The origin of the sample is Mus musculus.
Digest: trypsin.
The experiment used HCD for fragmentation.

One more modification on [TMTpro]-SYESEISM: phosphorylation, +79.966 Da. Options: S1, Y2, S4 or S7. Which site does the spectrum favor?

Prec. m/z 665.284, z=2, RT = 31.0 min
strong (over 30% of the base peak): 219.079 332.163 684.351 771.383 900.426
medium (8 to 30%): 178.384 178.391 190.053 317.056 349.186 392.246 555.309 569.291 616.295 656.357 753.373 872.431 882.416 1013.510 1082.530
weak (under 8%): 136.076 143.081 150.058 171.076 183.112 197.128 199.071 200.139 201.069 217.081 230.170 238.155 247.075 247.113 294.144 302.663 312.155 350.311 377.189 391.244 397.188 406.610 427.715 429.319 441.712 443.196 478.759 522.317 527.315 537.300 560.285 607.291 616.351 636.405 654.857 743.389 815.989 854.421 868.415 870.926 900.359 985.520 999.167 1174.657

The site turns out to be S7: [TMTpro]-SYESEIS[Phospho]M. Supporting ion data: b(4) at 771.383, b(5) at 900.426 and b(6) at 1013.510. Fit: S7, not S4. A modification at S7 accounts for b(3) at 684.351, b(4) at 771.383 and b(5) at 900.426, whereas one at Y2 does not. ion(s): b(3) at 684.351, b(4) at 771.383 and b(5) at 900.426 | fits: S7 | does not fit: S1.

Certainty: very strong, 99%
Ion assignments: 136.08 Y immonium; 150.06 y(1); 199.07 int(ES-18); 217.08 int(ES); 219.08 y(2)-98; 317.06 y(2); 332.16 y(3)-98; 392.25 b(1); 527.32 a(2); 537.30 b(2)-18; 555.31 b(2); 616.30 parent-98^2+; 656.36 a(3); 684.35 b(3); 743.39 a(4); 753.37 b(4)-18; 771.38 b(4); 872.43 a(5); 882.42 b(5)-18; 900.43 b(5); 985.52 a(6); 1013.51 b(6); 1082.53 b(7)-98